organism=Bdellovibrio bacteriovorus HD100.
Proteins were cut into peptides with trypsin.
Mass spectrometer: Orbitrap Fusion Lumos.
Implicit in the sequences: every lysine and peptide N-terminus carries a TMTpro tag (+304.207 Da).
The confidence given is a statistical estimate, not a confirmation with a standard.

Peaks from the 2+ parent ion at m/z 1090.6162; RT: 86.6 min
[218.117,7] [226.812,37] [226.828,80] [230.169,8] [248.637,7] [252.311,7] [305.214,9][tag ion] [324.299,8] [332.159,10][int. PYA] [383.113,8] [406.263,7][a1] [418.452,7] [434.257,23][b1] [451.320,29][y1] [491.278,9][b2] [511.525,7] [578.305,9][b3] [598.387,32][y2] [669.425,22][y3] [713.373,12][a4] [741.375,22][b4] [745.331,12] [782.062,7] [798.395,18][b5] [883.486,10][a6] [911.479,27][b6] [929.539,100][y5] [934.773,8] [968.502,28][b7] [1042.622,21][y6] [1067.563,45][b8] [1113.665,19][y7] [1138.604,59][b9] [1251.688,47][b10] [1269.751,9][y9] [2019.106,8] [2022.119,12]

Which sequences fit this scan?
EGSYGLGVALPYAFK, very high, 99%

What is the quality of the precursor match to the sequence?
theoretical_mz=1090.6160; error=+0.2 ppm.

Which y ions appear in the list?
y1, y2, y3, y5, y6, y7 and y9.

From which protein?
Uncharacterized protein (Bd1448, Q6MN17), residues 690 to 704.